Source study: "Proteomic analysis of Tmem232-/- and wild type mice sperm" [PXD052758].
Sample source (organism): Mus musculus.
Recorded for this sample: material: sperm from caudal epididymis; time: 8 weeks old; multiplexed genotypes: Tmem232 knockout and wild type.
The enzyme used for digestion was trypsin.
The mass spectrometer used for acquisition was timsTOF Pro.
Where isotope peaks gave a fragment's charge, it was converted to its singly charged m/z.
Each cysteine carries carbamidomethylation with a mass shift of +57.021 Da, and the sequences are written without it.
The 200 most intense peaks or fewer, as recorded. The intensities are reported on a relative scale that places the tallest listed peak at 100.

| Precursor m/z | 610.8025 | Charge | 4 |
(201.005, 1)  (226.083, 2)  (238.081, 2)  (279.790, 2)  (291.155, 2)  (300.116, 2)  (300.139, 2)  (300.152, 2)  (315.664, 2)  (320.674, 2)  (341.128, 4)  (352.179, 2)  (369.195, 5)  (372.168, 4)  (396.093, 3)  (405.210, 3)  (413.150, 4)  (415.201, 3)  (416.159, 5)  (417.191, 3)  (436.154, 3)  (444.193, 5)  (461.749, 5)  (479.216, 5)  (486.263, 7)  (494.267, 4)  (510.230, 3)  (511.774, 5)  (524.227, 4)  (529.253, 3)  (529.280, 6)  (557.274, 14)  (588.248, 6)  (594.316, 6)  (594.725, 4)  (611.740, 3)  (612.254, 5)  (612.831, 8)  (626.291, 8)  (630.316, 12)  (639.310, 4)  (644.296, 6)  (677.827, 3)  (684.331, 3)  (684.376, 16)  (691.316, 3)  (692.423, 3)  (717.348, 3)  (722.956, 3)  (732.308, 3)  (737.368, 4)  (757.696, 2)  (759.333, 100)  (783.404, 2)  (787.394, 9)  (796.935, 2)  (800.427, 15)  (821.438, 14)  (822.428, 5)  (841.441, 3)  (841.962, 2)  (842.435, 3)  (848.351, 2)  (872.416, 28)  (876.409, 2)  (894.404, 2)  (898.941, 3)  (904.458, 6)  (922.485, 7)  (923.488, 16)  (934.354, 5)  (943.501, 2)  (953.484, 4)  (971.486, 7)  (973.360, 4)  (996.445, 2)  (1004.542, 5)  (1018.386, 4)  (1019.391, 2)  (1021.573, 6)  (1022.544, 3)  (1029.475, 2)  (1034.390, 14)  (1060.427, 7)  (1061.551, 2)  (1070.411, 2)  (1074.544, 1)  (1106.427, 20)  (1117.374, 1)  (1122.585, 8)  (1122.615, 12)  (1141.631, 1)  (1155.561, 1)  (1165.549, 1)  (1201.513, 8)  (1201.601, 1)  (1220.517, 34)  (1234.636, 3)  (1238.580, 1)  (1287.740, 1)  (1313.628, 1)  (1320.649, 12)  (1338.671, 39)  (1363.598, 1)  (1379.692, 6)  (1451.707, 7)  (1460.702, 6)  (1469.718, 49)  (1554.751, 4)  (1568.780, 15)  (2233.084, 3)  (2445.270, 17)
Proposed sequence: M(+15.99)AS(-18.01)VGLSDIVMDTTVTHTTIHGR (65%) or M(+15.99)ASVGLS(-18.01)DIVMDTTVTHTTIHGR (20%)
Same sequence; the site is what is uncertain.
Source protein: Basement membrane-specific heparan sulfate proteoglycan core protein (Hspg2, Q05793) | Organism: Mus musculus | Measured neutral mass: 2439.181 Da
Assigned peaks (best match):
352.179 y3-17
369.195 y3
444.193 b5
461.749 y8(2+)
529.280 a6
557.274 b6
626.291 b7-18
644.296 b7
684.376 y6
759.333 b8
821.438 y7
841.441 y15(2+)
872.416 b9
898.941 y16(2+)
904.458 y8-18
922.485 y8
953.484 b10-18
971.486 b10
1004.542 y9-17
1122.615 y10
1320.649 y12-18
1338.671 y12
1451.707 y13-18
1469.718 y13
1568.780 y14